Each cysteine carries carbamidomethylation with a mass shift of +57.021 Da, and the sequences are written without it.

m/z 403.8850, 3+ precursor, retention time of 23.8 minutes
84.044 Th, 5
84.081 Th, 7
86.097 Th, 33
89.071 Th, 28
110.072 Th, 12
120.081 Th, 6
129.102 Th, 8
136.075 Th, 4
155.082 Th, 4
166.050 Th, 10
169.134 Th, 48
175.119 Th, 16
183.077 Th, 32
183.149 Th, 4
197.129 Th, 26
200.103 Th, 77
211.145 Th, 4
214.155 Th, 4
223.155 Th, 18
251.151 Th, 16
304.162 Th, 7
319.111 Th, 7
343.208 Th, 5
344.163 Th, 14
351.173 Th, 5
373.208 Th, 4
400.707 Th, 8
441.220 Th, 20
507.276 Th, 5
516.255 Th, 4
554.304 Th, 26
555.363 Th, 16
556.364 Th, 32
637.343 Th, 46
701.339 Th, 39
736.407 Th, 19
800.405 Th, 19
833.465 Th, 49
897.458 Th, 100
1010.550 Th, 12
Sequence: AQIPVM[Oxidation]IHER (firm, 99%)
Elemental formula: C52H88N16O15S; Theoretical neutral mass: 1208.6336 Da; Precursor mass error: -0.3 ppm; Matched intensity: 82%; Backbone bonds with an ion: 8 of 9; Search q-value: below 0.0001; Source protein: ABC1 atypical kinase-like domain-containing protein (SMACR_02668, A0A8S9A830); Position in protein: 717-726; Taxon: Sordaria macrospora
Peak annotations: 175.12 -> y1; 304.16 -> y2; 441.22 -> y3; 554.30 -> y4; 701.34 -> y5; 351.17 -> y5 2+; 800.41 -> y6; 400.71 -> y6 2+; 897.46 -> y7; 1010.55 -> y8; 200.10 -> b2; 637.34 -> y5-CH4SO; 736.41 -> y6-CH4SO; 833.47 -> y7-CH4SO; 183.08 -> b2-NH3; 169.13 -> internal PV-CO; 183.15 -> internal IP-CO; 197.13 -> internal PV; 211.15 -> internal IP; 223.16 -> internal IH-CO; 251.15 -> internal IH; 344.16 -> internal PVM[Oxidation]; 84.04 -> imm E-H2O; 86.10 -> imm L/I; 110.07 -> imm H

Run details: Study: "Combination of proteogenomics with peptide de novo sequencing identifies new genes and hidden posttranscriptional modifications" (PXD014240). The sample derives from Sordaria macrospora. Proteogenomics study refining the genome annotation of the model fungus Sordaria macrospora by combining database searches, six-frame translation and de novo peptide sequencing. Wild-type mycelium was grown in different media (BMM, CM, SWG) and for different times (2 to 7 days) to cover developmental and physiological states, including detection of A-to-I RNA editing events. Sample conditions: strain: R19027 (wild type); genotype: wild type; genome: PRJNA391581; material: mycelium; time: 7 days; medium: BMM liquid medium; method: trypsin digestion, pH 8. Protease: trypsin.